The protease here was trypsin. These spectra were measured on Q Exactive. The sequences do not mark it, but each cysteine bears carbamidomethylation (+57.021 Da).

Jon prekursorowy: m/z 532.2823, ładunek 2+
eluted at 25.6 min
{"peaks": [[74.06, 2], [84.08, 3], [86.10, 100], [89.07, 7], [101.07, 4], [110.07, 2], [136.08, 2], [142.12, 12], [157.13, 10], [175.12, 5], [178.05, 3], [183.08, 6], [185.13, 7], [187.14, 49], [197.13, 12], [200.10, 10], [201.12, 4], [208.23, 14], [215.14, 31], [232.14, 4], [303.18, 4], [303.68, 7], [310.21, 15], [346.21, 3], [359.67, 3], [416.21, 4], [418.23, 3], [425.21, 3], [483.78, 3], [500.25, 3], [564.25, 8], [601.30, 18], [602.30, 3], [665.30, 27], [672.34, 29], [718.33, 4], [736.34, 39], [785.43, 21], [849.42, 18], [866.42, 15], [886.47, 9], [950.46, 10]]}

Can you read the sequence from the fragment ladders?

Precursor: m/z 532.2823; charge: 2+; neutral mass: 1062.550 Da.

The y series goes from the C-terminus, and its starting value is water plus a proton (19.018):
y1 175.12: +156.10 = R
y2 232.14: +57.02 = G
y3 303.18: +71.04 = A
y5 564.25: +261.07 = a mass that would fit C(+57.02) + T, or M(+15.99) + N
y6 665.30: +101.05 = T
y7 736.34: +71.04 = A
y8 849.42: +113.08 = L/I
y9 950.46: +101.04 = T
From the final y ion to the full peptide (MH+): 113.10 = L/I

Partial sequence: LTLAT<gap 261.07>AGR. L = Leu or Ile.

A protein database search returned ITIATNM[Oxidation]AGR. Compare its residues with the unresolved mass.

261.07: NM[Oxidation], 261.078 by calculation
Calculated mass 1062.549 Da; observed 1062.550 Da.

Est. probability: 0.99
Matched peaks:
- 86.10: Imm-L/I
- 187.14: a2
- 736.34: y7
- 215.14: b2
- 672.34: y7-CH4SO
- 665.30: y6
- 785.43: y8-CH4SO
- 849.42: y8
- 601.30: y6-CH4SO
- 310.21: b3-H2O
- 197.13: b2-H2O
- 157.13: IA-CO internal
- 950.46: y9
- 564.25: y5
- 185.13: IA internal
- 175.12: y1
- 303.18: y3
- 232.14: y2
- 718.33: y7-H2O
- 416.21: y8-H2O^2
- 359.67: y7-H2O^2
- 500.25: y5-CH4SO
- 425.21: y8^2
- 74.06: Imm-T